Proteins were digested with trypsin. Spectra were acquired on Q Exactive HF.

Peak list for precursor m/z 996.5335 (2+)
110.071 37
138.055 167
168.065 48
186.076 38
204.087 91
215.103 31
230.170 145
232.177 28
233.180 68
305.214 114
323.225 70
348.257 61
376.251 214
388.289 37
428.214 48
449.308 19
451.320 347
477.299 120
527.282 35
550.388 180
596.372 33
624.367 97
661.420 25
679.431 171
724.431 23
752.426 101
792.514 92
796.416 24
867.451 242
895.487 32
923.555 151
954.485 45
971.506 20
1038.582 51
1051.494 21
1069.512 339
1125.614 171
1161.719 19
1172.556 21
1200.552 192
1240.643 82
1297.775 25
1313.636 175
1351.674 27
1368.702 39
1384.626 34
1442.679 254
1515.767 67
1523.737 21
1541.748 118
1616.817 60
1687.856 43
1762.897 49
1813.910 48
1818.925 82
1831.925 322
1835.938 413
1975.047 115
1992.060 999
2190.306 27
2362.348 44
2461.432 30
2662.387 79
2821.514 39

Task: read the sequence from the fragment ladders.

The neutral mass calculated from the precursor m/z 996.5335 and charge 2+ is 1991.052 Da.

y series, C-terminal residue first, counted from water plus a proton (19.018):
y1 451.320: +432.302 = K(+304.21)
y2 550.388: +99.068 = V
y3 679.431: +129.043 = E
y4 792.514: +113.083 = L/I
y5 923.555: +131.041 = M
y6 1038.582: +115.027 = D
y7 1125.614: +87.032 = S
y8 1240.643: +115.029 = D
y9 1368.702: +128.059 = Q
y10 1515.767: +147.065 = F
y11 1616.817: +101.050 = T
Delta (MH+ - last y): 375.24 = A with the terminal +304.21

b series, N-terminal end first, starting from the mass of a proton (1.007):
b1 376.251: +375.244 = A with the terminal +304.21
b2 477.299: +101.048 = T
b3 624.367: +147.068 = F
b4 752.426: +128.059 = Q
b5 867.451: +115.025 = D
b6 954.485: +87.034 = S
b7 1069.512: +115.027 = D
b8 1200.552: +131.040 = M
b9 1313.636: +113.084 = L/I
b10 1442.679: +129.043 = E
b11 1541.748: +99.069 = V
The last b ion falls 432.30 short of MH+ minus water, which corresponds to K(+304.21)

The spectrum matches [TMTpro]-ATFQDSDMLEVK[TMTpro], whose calculated mass is 1991.053 Da. The masses do not tell L from I, so that choice is not read from the ladders.

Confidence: firm
Annotation:
451.320,y1
550.388,y2
679.431,y3
792.514,y4
923.555,y5
1038.582,y6
1125.614,y7
1240.643,y8
1368.702,y9
1515.767,y10
1616.817,y11
376.251,b1
477.299,b2
624.367,b3
752.426,b4
867.451,b5
954.485,b6
1069.512,b7
1200.552,b8
1313.636,b9
1442.679,b10
1541.748,b11
661.420,y3-H2O
1351.674,y9-NH3
1051.494,b7-H2O
1523.737,b11-H2O
348.257,a1
449.308,a2
596.372,a3
724.431,a4
1172.556,a8
1992.060,p
305.214,cleaved tag